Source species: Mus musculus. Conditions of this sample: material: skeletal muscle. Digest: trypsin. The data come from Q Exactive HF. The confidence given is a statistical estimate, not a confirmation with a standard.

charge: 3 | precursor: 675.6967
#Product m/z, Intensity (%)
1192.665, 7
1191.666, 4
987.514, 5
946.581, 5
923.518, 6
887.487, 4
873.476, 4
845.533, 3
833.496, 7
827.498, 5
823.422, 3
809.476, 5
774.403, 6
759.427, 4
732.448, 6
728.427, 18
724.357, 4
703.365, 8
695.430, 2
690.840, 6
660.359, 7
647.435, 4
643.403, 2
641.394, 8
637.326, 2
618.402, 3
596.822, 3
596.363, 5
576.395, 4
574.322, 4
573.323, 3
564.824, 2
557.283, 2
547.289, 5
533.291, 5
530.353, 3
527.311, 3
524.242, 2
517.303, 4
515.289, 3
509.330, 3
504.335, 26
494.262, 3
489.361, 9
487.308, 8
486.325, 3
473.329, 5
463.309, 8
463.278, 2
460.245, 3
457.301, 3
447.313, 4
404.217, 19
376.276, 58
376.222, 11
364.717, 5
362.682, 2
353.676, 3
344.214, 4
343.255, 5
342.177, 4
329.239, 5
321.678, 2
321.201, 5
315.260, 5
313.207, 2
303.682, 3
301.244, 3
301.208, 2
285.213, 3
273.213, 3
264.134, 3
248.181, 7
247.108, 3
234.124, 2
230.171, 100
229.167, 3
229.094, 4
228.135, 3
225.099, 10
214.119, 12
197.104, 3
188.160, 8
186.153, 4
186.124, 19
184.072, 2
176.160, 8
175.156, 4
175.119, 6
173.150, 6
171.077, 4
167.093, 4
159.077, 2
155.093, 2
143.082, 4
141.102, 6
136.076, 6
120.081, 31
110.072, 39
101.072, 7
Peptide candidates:
- [TMT6plex]-M[Oxidation]M[Oxidation]LSVNNFVSHQK[TMT6plex] (near certain, 99%)
Precursor error: +4.6 ppm | Bond coverage: 9 of 12 | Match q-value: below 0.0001 | Protein match: Nebulin-related-anchoring protein (Nrap, Q80XB4) | Protein positions: 38-50 | Taxon: Mus musculus
Fragment annotation: y1 (376.276), y2 (504.335), y3 (641.394), y3^2 (321.201), y4 (728.427), y4^2 (364.717), y5 (827.498), b2 (524.242), b3 (637.326), b4 (724.357), b5 (823.422), y2-H2O (486.325), y2-NH3 (487.308), b2-CH4SO (460.245), b3-CH4SO (573.323), b4-CH4SO (660.359), b5-CH4SO (759.427), b6-CH4SO (873.476), b7-CH4SO (987.514), imm(Q) (101.072), imm(H) (110.072), imm(F) (120.081), intact tag (230.171)